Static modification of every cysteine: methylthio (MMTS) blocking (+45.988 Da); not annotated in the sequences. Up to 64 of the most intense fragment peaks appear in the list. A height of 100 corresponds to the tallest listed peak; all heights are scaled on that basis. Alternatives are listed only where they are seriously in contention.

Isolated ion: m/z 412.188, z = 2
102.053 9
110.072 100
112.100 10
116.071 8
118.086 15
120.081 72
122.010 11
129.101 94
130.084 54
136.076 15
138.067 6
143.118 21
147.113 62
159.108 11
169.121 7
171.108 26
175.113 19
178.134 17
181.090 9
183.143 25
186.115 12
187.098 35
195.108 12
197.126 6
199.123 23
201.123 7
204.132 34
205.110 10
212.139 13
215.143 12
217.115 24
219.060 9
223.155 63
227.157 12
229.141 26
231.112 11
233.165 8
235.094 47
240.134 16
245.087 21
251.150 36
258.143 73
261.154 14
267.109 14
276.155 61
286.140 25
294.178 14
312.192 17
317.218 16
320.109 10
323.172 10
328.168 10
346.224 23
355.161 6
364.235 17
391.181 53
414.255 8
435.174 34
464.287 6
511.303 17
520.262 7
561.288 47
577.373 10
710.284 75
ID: ICGIDEK - 0.99
Elemental formula: C33H58N8O12S2
Theoretical neutral mass: 822.3616 Da
Explained intensity: 38%
Backbone bonds with an ion: 6 of 6
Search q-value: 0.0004
Order not shown by the fragments: none
Annotated peaks: 147.113 is y1, 276.155 is y2, 391.181 is y3, 561.288 is y5, 710.284 is y6, 320.109 is b3, 129.101 is y1-H2O, 130.084 is y1-NH3, 258.143 is y2-H2O, 235.094 is a2, 286.140 is int. GID

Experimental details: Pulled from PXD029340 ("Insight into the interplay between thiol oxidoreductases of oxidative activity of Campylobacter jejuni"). Sample: Campylobacter jejuni subsp. jejuni 81116. Sample conditions: strain: 81116; genome: CP000814; material: cells; extract: periplasmic proteins (osmotic shock, TCA precipitation); medium: BHI with 5% fetal bovine serum; time: 16-18 h; setting: microaerobic, 37 °C. Proteolysis: trypsin. Instrument: Q Exactive.